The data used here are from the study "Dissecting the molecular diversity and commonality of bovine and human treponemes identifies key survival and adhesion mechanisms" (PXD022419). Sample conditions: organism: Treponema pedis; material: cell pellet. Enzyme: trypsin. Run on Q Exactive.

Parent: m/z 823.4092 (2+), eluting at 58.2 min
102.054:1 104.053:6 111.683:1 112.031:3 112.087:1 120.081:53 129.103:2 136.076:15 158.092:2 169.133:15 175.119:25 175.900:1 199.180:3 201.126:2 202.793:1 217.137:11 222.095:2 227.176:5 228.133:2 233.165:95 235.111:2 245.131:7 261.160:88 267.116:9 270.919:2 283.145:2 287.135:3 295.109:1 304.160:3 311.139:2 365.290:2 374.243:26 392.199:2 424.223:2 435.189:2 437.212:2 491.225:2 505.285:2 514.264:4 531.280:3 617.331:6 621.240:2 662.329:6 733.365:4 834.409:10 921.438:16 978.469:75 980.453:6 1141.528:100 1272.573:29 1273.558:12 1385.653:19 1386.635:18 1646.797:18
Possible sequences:
  FILMYGSTAMNIER: 99%
Elemental formula: C73H116N18O21S2 | Explained intensity: 85% | Cleavages seen: 11 of 13 | Source protein: Pyruvate, phosphate dikinase (ppdK, S6A7V9) | Precursor neutral mass: 1644.804 Da
What each peak is: imm E = 102.054, imm M = 104.053, imm R-NH3 = 112.087, imm F = 120.081, imm Y = 136.076, y(1)-NH3 = 158.092, y(1) = 175.119, int(IL-CO) = 199.180, int(LM-CO) = 217.137, int(IL) = 227.176, int(NI) = 228.133, a(2) = 233.165, int(LM) = 245.131, b(2) = 261.160, int(MY-CO) = 267.116, y(2)-NH3 = 287.135, int(MY) = 295.109, y(2) = 304.160, b(3) = 374.243, b(4) = 505.285, y(4)-NH3 = 514.264, y(4) = 531.280, y(5) = 662.329, y(6) = 733.365, y(7) = 834.409, y(8) = 921.438, y(9) = 978.469, y(10) = 1141.528, y(11) = 1272.573, y(12) = 1385.653